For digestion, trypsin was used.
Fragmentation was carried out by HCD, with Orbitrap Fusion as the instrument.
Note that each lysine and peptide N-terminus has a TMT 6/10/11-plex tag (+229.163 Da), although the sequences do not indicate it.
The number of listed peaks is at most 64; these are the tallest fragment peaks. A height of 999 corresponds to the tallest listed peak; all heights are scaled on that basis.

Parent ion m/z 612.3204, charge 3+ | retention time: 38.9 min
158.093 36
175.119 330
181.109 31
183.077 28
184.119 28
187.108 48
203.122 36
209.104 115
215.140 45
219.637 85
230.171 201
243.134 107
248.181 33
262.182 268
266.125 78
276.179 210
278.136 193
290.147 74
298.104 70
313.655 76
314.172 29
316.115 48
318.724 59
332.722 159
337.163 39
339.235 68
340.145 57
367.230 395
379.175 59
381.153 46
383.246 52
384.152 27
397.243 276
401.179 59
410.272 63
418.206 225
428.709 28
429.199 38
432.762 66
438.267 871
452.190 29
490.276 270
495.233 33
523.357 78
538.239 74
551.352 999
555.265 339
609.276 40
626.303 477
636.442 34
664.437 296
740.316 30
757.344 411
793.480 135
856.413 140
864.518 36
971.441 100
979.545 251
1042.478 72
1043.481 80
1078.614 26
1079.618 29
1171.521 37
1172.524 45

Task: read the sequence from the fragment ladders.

The precursor sits at m/z 612.3204 with charge 3+, so the neutral mass is 1833.939 Da.

y ions: C-terminus first, starting mass water plus a proton (19.018):
y1 175.119: +156.101 = R
y2 290.147: +115.028 = D
y3 418.206: +128.059 = Q
y4 555.265: +137.059 = H
y5 626.303: +71.038 = A
y6 757.344: +131.041 = M
y7 856.413: +99.069 = V
y8 971.441: +115.028 = D
y9 1042.478: +71.037 = A
y10 1171.521: +129.043 = E
The whole peptide (MH+) lies 663.43 above the last y ion, matching a gap (residues unknown)

The b series goes from the N-terminus, and its starting value is a proton (1.007):
b1 367.230: +366.223 = H with the terminal +229.16
b2 438.267: +71.037 = A
b3 551.352: +113.085 = L/I
b4 664.437: +113.085 = L/I
b5 793.480: +129.043 = E
b6 864.518: +71.038 = A
b7 979.545: +115.027 = D
b8 1078.614: +99.069 = V

The peptide matched here is HALLEADVMAHQDR; its mass is calculated as 1833.936 Da. The ladders do not distinguish L from I.

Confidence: 99%
Peaks accounted for:
551.352,b3
438.267,b2
626.303,y5
757.344,y6
367.230,b1
555.265,y4
175.119,y1
664.437,b4
397.243,b5²⁺
490.276,b7²⁺
979.545,b7
418.206,y3
276.179,b3²⁺
230.171,tag ion
278.136,y4²⁺
332.722,b4²⁺
856.413,y7
793.480,b5
209.104,int. AH
243.134,int. LE
971.441,y8
219.637,b2²⁺
1043.481,y9 M+1
523.357,a3
266.125,int. HQ
313.655,y5²⁺
538.239,y4-NH3
290.147,y2
1042.478,y9
298.104,int. EAD-H2O
339.235,a1
432.762,b6²⁺
410.272,a2
379.175,y6²⁺
401.179,y3-NH3
340.145,int. MAH
316.115,int. EAD
381.153,int. HQD
1172.524,y10 M+1
215.140,int. LE-CO
609.276,y5-NH3
337.163,int. AHQ
429.199,int. LEAD
1171.521,y10
158.093,y1-NH3
864.518,b6
636.442,a4
181.109,int. AH-CO
740.316,y6-NH3
1079.618,b8 M+1
452.190,int. AHQD
314.172,int. LEA
184.119,b1²⁺
428.709,y7²⁺
1078.614,b8